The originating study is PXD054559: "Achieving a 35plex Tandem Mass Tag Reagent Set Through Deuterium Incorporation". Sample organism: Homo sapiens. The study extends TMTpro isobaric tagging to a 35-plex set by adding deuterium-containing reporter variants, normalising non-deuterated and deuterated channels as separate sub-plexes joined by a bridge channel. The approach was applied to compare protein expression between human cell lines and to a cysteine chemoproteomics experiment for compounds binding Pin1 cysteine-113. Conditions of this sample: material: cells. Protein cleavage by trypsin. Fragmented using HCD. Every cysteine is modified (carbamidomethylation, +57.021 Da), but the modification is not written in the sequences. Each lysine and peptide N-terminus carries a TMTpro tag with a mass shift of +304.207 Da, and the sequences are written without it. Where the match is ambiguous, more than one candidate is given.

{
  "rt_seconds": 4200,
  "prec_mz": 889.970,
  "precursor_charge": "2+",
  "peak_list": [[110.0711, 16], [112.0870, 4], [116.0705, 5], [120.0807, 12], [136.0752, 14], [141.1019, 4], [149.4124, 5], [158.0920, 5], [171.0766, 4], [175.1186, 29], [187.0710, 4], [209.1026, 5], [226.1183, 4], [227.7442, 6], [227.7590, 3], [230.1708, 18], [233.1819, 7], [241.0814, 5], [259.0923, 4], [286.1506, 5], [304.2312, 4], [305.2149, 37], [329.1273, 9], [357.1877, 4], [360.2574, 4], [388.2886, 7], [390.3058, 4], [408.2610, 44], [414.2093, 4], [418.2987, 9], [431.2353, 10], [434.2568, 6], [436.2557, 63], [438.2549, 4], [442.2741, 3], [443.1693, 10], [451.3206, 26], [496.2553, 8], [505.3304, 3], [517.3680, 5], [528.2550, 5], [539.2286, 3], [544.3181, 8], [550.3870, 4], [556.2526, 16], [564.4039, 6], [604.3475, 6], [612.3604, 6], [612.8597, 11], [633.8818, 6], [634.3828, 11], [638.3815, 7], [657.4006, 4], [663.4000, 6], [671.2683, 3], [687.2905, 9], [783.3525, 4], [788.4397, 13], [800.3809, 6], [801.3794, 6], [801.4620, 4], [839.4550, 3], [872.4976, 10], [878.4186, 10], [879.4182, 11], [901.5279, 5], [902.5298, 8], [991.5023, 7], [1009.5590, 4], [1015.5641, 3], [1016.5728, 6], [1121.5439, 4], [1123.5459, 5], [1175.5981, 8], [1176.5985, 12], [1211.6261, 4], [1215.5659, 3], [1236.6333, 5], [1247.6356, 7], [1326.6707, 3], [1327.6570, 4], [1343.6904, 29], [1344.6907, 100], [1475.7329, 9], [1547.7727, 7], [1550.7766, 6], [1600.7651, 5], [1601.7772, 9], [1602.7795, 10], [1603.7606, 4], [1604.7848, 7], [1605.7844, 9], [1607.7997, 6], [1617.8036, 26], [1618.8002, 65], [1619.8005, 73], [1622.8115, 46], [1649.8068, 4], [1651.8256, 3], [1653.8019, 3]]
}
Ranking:
  MPACNIMLLGAQR (99%)
PTMs: only the fixed ones
Formula: C69[13C]7H132N20[15N]2O20S3
Calculated mass: 1777.9326 Da
Explained intensity: 32%
Backbone bonds with an ion: 9 of 12
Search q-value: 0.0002
Measured neutral mass: 1777.925 Da
Order not shown by the fragments: P2-A3, G10-Q12
Fragment matches: 175.1186 y1 +R | 431.2353 y4 +GAQ | 544.3181 y5 +L | 657.4006 y6 +L | 788.4397 y7 +M | 901.5279 y8 +I | 1015.5641 y9 +N | 1175.5981 y10 +C | 1343.6904 y12 +PA | 436.2557 b1 +M | 604.3475 b3 +PA | 878.4186 b5 +CN | 991.5023 b6 +I | 158.0920 y1-NH3 | 286.1506 y2-NH3 | 357.1877 y3-NH3 | 414.2093 y4-NH3 | 1326.6707 y12-NH3 | 408.2610 a1 | 329.1273 int PAC | 443.1693 int PACN | 556.2526 int PACNI | 687.2905 int PACNIM | 112.0870 immonium R-NH3 | 305.2149 cleaved tag | 879.4182 b5 iso1